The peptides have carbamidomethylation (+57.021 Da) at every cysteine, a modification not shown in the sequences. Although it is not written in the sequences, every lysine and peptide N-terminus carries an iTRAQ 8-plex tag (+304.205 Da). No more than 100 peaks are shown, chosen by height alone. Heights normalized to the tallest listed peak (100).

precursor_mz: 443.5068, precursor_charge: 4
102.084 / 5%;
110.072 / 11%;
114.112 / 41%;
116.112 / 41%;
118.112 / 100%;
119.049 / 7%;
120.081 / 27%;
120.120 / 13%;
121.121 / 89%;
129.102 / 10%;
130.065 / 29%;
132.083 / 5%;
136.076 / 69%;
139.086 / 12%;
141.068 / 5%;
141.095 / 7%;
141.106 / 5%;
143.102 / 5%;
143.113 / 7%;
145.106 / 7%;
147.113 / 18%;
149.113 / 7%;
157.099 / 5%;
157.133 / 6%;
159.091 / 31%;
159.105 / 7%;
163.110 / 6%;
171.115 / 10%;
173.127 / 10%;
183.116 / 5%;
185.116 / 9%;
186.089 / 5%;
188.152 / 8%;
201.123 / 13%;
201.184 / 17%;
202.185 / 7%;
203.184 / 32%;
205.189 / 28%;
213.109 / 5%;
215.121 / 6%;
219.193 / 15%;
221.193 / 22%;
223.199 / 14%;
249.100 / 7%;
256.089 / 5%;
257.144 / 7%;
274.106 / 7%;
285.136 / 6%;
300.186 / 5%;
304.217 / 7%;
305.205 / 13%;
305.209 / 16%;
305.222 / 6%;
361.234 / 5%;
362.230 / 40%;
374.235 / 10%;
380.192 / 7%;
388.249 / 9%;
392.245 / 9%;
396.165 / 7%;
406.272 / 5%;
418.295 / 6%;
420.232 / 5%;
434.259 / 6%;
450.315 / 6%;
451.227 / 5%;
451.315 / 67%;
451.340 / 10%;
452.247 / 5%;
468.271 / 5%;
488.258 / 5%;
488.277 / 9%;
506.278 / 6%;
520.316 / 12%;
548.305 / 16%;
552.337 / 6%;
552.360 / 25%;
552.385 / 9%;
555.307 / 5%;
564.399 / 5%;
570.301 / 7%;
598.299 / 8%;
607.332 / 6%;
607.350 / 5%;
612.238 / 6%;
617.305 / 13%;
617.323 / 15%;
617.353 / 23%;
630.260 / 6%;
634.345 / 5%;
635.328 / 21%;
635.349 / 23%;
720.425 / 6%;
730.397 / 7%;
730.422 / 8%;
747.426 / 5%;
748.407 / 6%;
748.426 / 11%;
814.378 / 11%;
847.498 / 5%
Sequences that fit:
#1 GWSIVASDVTK [99%]
PTMs: only the fixed ones | Mass error: -8.8 ppm | Matched intensity: 41% | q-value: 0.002 | Species: Felis catus | Residues whose order the peaks leave open: A6-V9
Fragment matches: 451.315 = y1, 552.360 = y2, 362.230 = b1, 548.305 = b2, 635.349 = b3, 748.426 = b4, 847.498 = b5, 617.323 = b3-H2O, 730.422 = b4-H2O, 520.316 = a2, 607.350 = a3, 720.425 = a4, 159.091 = imm(W), 305.209 = intact tag, 114.112 = reporter, 116.112 = reporter, 118.112 = reporter, 120.120 = reporter, 121.121 = reporter

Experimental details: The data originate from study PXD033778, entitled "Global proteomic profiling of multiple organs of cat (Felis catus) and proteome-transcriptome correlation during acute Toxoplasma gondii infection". Sample source (organism): Felis catus. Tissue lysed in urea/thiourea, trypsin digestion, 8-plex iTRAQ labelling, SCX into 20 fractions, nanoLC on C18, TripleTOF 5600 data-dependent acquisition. Recorded for this sample: time: 7 days post-infection. The protein sample was treated with trypsin for digestion. The instrument was TripleTOF 5600.